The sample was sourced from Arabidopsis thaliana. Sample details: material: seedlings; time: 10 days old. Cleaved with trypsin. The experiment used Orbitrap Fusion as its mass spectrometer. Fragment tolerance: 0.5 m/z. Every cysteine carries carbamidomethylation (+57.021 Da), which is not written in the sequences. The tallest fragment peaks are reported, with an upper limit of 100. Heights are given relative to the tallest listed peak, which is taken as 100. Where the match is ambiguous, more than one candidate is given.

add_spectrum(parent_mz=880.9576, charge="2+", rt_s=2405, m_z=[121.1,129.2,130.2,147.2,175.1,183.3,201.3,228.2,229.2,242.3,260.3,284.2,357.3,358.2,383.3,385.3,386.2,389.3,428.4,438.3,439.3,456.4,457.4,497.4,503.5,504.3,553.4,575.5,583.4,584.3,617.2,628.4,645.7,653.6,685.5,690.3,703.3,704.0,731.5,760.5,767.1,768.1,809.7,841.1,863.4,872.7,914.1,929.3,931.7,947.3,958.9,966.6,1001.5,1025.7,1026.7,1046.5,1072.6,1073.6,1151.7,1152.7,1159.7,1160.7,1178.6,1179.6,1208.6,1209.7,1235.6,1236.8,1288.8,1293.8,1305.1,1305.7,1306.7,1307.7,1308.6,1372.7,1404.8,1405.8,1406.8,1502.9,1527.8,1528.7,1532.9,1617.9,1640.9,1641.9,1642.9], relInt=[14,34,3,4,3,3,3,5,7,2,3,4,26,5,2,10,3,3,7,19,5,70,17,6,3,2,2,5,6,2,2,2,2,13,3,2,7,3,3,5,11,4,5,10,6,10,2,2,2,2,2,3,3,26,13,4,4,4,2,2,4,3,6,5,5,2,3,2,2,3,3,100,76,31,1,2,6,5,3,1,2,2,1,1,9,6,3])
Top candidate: VEKVPGGQFEDSEVLK
Est. probability: 0.98
Molecular formula: C78H125N19O27
Precursor mass error: +0.8 ppm
Cleavages seen: 9 of 15
Precursor neutral mass: 1759.901 Da
Peak annotations:
- y1-H2O, 129.2
- y1, 147.2
- a2, 201.3
- b2, 229.2
- y2-H2O, 242.3
- y2, 260.3
- b3, 357.3
- b3 13C, 358.2
- a4, 428.4
- b4-H2O, 438.3
- b4, 456.4
- b4 13C, 457.4
- b5, 553.4
- y5, 575.5
- y12^2, 653.6
- y14^2, 767.1
- y8, 966.6
- y10, 1151.7
- y10 13C, 1152.7
- y11, 1208.6
- y11 13C, 1209.7
- y12, 1305.7
- y12 13C, 1306.7
- y13, 1404.8
- y13 13C, 1405.8
- y14, 1532.9